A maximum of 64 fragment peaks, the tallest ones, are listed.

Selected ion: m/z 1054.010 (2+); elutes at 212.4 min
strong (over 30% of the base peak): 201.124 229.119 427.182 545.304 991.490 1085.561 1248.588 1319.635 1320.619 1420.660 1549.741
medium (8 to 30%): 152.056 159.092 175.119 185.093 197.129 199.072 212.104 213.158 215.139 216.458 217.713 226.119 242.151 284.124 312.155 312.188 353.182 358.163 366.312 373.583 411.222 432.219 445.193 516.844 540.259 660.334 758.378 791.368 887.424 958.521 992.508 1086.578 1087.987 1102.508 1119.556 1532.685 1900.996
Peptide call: DLESLQTAEQSLMDLQER as its M+1 isotope, 0.85 or DLESLQ(+0.98)TAEQSLMDLQER, 0.05
Theoretical neutral mass: 2104.9947 Da | Protein match: Stromal interaction molecule 2 (STIM2, Q9P246) | Location: 251-268 | Neutral mass: 2106.005 Da (M+1 peak) | Stretches of unproven order: D1-L2, L5-Q6, S11-L12, Q16-E17
Peak labels for the first candidate:
- y1, 175.119
- a2, 201.124
- b2, 229.119
- int. LQ, 242.151
- b3, 358.163
- b4-H2O, 427.182
- y3, 432.219
- b4, 445.193
- b5-H2O, 540.259
- y4, 545.304
- y5, 660.334
- y6, 791.368
- y7-NH3, 887.424
- y8, 991.490
- y9-NH3, 1102.508
- y9, 1119.556
- y10, 1248.588
- y11, 1319.635
- y12, 1420.660

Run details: The specimen is from Homo sapiens. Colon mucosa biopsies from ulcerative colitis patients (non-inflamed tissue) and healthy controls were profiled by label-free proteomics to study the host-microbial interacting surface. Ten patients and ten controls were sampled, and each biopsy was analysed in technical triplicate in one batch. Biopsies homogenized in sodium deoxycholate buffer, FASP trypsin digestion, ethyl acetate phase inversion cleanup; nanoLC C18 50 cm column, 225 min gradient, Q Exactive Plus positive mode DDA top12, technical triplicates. Sample details: material: colon mucosa biopsy (sigmoid); clinical group: ulcerative colitis (non-inflamed tissue); method: nanoLC C18, Q Exactive Plus, positive DDA, label-free. The peptides result from digestion with trypsin. Ions fragmented via HCD.